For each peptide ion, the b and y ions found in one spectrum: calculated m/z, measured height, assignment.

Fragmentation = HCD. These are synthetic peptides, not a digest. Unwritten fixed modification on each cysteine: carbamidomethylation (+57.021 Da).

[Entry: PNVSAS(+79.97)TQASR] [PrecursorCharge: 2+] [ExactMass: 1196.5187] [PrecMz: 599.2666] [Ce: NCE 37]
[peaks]
• m=175.119 h=70 [y1]
• m=212.103 h=999 [b2]
• m=262.151 h=40 [y2]
• m=311.171 h=160 [b3]
• m=333.188 h=60 [y3]
• m=398.203 h=30 [b4]
• m=461.247 h=50 [y4]
• m=562.294 h=120 [y5]
• m=729.293 h=30 [y6]
• m=800.330 h=10 [y7]
• m=887.362 h=70 [y8]
• m=1100.473 h=20 [y10]
END

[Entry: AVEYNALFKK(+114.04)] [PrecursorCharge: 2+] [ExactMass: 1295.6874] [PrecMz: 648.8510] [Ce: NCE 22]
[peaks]
• m=171.113 h=599 [b2]
• m=261.156 h=509 [y1]
• m=300.155 h=689 [b3]
• m=389.251 h=410 [y2]
• m=463.219 h=160 [b4]
• m=536.319 h=649 [y3]
• m=563.798 h=919 [y8++]
• m=577.262 h=220 [b5]
• m=613.332 h=150 [y9++]
• m=720.440 h=679 [y5]
• m=761.383 h=190 [b7]
• m=834.483 h=999 [y6]
• m=908.451 h=190 [b8]
• m=997.547 h=979 [y7]
• m=1126.589 h=739 [y8]
END

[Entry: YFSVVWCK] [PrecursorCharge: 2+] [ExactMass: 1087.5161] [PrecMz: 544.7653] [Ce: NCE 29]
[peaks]
• m=147.113 h=70 [y1]
• m=307.143 h=320 [y2]
• m=311.139 h=230 [b2]
• m=398.171 h=80 [b3]
• m=493.223 h=350 [y3]
• m=592.291 h=290 [y4]
• m=691.360 h=180 [y5]
• m=778.392 h=999 [y6]
• m=925.460 h=200 [y7]
END

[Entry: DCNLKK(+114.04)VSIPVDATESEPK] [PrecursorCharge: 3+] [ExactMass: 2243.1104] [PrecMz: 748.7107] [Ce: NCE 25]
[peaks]
• m=147.113 h=10 [y1]
• m=244.166 h=90 [y2]
• m=276.065 h=110 [b2]
• m=390.108 h=70 [b3]
• m=460.240 h=30 [y4]
• m=486.750 h=60 [b7++]
• m=503.192 h=70 [b4]
• m=530.266 h=90 [b8++]
• m=536.761 h=949 [y10++]
• m=586.808 h=200 [b9++]
• m=589.283 h=20 [y5]
• m=593.304 h=50 [y11++]
• m=631.287 h=10 [b5]
• m=635.335 h=10 [b10++]
• m=684.869 h=40 [b11++]
• m=690.330 h=50 [y6]
• m=742.382 h=30 [b12++]
• m=761.368 h=70 [y7]
• m=807.423 h=10 [y14++]
• m=871.470 h=30 [y15++]
• m=873.425 h=30 [b6]
• m=876.395 h=260 [y8]
• m=972.493 h=80 [b7]
• m=975.463 h=110 [y9]
• m=985.034 h=20 [y17++]
• m=1059.525 h=70 [b8]
• m=1072.516 h=999 [y10]
• m=1172.609 h=320 [b9]
• m=1185.600 h=30 [y11]
• m=1272.632 h=50 [y12]
END

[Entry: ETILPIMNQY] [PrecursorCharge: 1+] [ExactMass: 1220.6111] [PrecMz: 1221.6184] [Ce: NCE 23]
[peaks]
• m=344.182 h=30 [b3]
• m=424.183 h=20 [y3]
• m=457.266 h=50 [b4]
• m=554.318 h=40 [b5]
• m=555.223 h=50 [y4]
• m=667.403 h=100 [b6]
• m=765.360 h=999 [y6]
• m=798.443 h=130 [b7]
• m=878.444 h=220 [y7]
• m=912.486 h=80 [b8]
• m=991.528 h=30 [y8]
• m=1040.544 h=180 [b9]
END

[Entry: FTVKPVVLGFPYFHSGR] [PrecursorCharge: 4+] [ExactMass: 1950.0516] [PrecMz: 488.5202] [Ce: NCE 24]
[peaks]
• m=249.123 h=70 [b2]
• m=288.477 h=30 [y7+++]
• m=302.154 h=20 [y5++]
• m=319.172 h=30 [y3]
• m=336.708 h=20 [b6++]
• m=337.500 h=20 [y8+++]
• m=383.685 h=10 [y6++]
• m=386.242 h=60 [b7++]
• m=394.201 h=120 [y10+++]
• m=432.212 h=999 [y7++]
• m=442.784 h=30 [b8++]
• m=456.231 h=60 [y4]
• m=471.295 h=30 [b9++]
• m=476.287 h=10 [b4]
• m=492.598 h=40 [y13+++]
• m=505.746 h=200 [y8++]
• m=534.257 h=709 [y9++]
• m=568.319 h=50 [y15+++]
• m=590.799 h=420 [y10++]
• m=602.002 h=90 [y16+++]
• m=603.300 h=80 [y5]
• m=640.333 h=40 [y11++]
• m=672.408 h=250 [b6]
• m=738.393 h=80 [y13++]
• m=766.363 h=40 [y6]
• m=771.476 h=380 [b7]
• m=863.416 h=130 [y7]
• m=884.560 h=10 [b8]
• m=941.582 h=40 [b9]
END

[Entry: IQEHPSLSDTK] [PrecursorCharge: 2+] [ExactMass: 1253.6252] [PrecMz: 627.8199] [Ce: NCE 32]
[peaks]
• m=147.113 h=160 [y1]
• m=242.150 h=280 [b2]
• m=248.160 h=739 [y2]
• m=363.187 h=50 [y3]
• m=371.193 h=140 [b3]
• m=374.198 h=10 [y7++]
• m=442.727 h=90 [y8++]
• m=450.219 h=80 [y4]
• m=504.243 h=20 [b9++]
• m=507.249 h=60 [y9++]
• m=508.251 h=330 [b4]
• m=571.278 h=100 [y10++]
• m=605.304 h=10 [b5]
• m=650.336 h=100 [y6]
• m=692.336 h=30 [b6]
• m=747.388 h=999 [y7]
• m=805.420 h=40 [b7]
• m=884.447 h=190 [y8]
• m=892.452 h=30 [b8]
• m=1007.479 h=380 [b9]
• m=1013.490 h=270 [y9]
• m=1108.527 h=40 [b10]
• m=1141.548 h=20 [y10]
END

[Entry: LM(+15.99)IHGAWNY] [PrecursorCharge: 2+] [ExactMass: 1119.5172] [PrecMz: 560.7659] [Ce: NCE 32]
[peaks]
• m=182.081 h=999 [y1]
• m=261.127 h=164 [b2]
• m=284.649 h=36 [b5++]
• m=296.124 h=109 [y2]
• m=320.168 h=36 [b6++]
• m=374.211 h=54 [b3]
• m=413.207 h=127 [b7++]
• m=470.229 h=91 [b8++]
• m=511.270 h=291 [b4]
• m=568.291 h=182 [b5]
• m=639.328 h=763 [b6]
• m=825.408 h=618 [b7]
• m=860.405 h=54 [y7]
• m=939.451 h=345 [b8]
• m=1007.440 h=54 [y8]
END

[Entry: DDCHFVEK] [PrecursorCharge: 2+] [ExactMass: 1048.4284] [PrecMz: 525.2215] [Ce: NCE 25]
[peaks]
• m=147.113 h=440 [y1]
• m=231.061 h=90 [b2]
• m=276.155 h=260 [y2]
• m=375.224 h=190 [y3]
• m=391.092 h=80 [b3]
• m=410.195 h=999 [y6++]
• m=467.708 h=639 [y7++]
• m=522.292 h=300 [y4]
• m=528.151 h=190 [b4]
• m=659.351 h=330 [y5]
• m=675.219 h=290 [b5]
• m=774.288 h=460 [b6]
• m=819.382 h=200 [y6]
• m=903.330 h=569 [b7]
END

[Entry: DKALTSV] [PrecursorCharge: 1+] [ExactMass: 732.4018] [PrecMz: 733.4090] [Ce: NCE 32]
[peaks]
• m=118.086 h=20 [y1]
• m=205.118 h=200 [y2]
• m=244.129 h=509 [b2]
• m=306.166 h=220 [y3]
• m=315.166 h=919 [b3]
• m=419.250 h=100 [y4]
• m=428.250 h=999 [b4]
• m=490.287 h=80 [y5]
• m=529.298 h=569 [b5]
• m=616.330 h=240 [b6]
• m=618.382 h=80 [y6]
END

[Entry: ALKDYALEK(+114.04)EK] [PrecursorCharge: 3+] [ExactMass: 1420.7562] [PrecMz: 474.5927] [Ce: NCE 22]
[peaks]
• m=147.113 h=50 [y1]
• m=185.128 h=90 [b2]
• m=259.650 h=30 [y3++]
• m=276.155 h=160 [y2]
• m=296.160 h=20 [b5++]
• m=313.223 h=10 [b3]
• m=324.172 h=120 [y4++]
• m=331.679 h=210 [b6++]
• m=380.714 h=430 [y5++]
• m=388.221 h=130 [b7++]
• m=416.232 h=30 [y6++]
• m=428.250 h=60 [b4]
• m=452.742 h=90 [b8++]
• m=497.764 h=30 [y7++]
• m=518.293 h=649 [y3]
• m=555.277 h=10 [y8++]
• m=573.811 h=90 [b9++]
• m=591.314 h=260 [b5]
• m=619.325 h=390 [y9++]
• m=638.333 h=30 [b10++]
• m=647.336 h=969 [y4]
• m=662.351 h=999 [b6]
• m=675.867 h=80 [y10++]
• m=760.420 h=290 [y5]
• m=775.435 h=180 [b7]
• m=831.457 h=10 [y6]
• m=904.477 h=20 [b8]
END

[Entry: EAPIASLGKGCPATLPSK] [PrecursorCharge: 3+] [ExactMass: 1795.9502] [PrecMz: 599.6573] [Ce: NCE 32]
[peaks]
• m=147.113 h=100 [y1]
• m=201.087 h=100 [b2]
• m=234.145 h=90 [y2]
• m=298.140 h=40 [b3]
• m=331.198 h=769 [y3]
• m=357.213 h=90 [y7++]
• m=437.229 h=20 [y8++]
• m=444.282 h=100 [y4]
• m=529.787 h=70 [y10++]
• m=545.329 h=80 [y5]
• m=558.298 h=220 [y11++]
• m=614.840 h=150 [y12++]
• m=658.356 h=400 [y13++]
• m=693.874 h=999 [y14++]
• m=713.419 h=350 [y7]
• m=750.416 h=260 [y15++]
• m=798.943 h=190 [y16++]
• m=873.450 h=40 [y8]
• m=930.471 h=190 [y9]
• m=1058.566 h=30 [y10]
• m=1115.588 h=90 [y11]
END